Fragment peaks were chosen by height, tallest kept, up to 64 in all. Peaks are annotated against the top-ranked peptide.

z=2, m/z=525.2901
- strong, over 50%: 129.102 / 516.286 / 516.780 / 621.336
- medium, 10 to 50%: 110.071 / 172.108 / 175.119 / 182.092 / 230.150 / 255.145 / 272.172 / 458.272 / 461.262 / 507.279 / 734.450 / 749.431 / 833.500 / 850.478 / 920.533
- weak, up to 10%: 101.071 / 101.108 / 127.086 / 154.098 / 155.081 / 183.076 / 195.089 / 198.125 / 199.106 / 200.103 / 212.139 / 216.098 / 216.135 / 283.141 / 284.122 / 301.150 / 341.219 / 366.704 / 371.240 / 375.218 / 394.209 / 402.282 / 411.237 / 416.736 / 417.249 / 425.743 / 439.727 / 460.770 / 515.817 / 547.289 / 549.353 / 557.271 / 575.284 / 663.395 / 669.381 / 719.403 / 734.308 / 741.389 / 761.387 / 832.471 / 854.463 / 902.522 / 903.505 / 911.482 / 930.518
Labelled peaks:
* 175.119 = y1 +R
* 272.172 = y2 +P
* 371.240 = y3 +V
* 458.272 = y4 +S
* 621.336 = y5 +Y
* 749.431 = y6 +K
* 375.218 = y6(2+)
* 850.478 = y7 +T
* 425.743 = y7(2+)
* 461.262 = y8(2+) +A
* 200.103 = b2 +QA
* 301.150 = b3 +T
* 255.145 = y2-17
* 366.704 = y6-17(2+)
* 832.471 = y7-18
* 416.736 = y7-18(2+)
* 903.505 = y8-18
* 182.092 = b2-18
* 183.076 = b2-17
* 283.141 = b3-18
* 284.122 = b3-17
* 411.237 = b4-18
* 575.284 = b5-17
* 761.387 = b7-17
* 101.071 = a1
* 172.108 = a2
* 516.286 = precursor-18(2+)
* 516.780 = precursor-17(2+)
* 212.139 = TK-18 internal
* 230.150 = TK internal
* 101.108 = imm. K
Shortlist: {"QATKYSVPR": "secure, 99%"}
Modified residues: none; Molecular formula: C46H76N14O14; Monoisotopic mass: 1048.5665 Da; Precursor mass error: -0.9 ppm; Intensity explained: 66%; Bond coverage: 8 of 8; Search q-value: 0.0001; Protein: Elongation factor G (fusA, B2UMU2); Species: Akkermansia muciniphila; Precursor neutral mass: 1048.566 Da; Order not fixed by the main ion series: none

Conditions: This one is from Akkermansia muciniphila ATCC BAA-835. Conditions of this sample: strain: MucT (ATCC BAA-835); material: cells; medium: basal medium; treatment: vehicle control; time: 21 h. The peptides result from digestion with trypsin. Data were collected with HCD fragmentation on Orbitrap Exploris 480.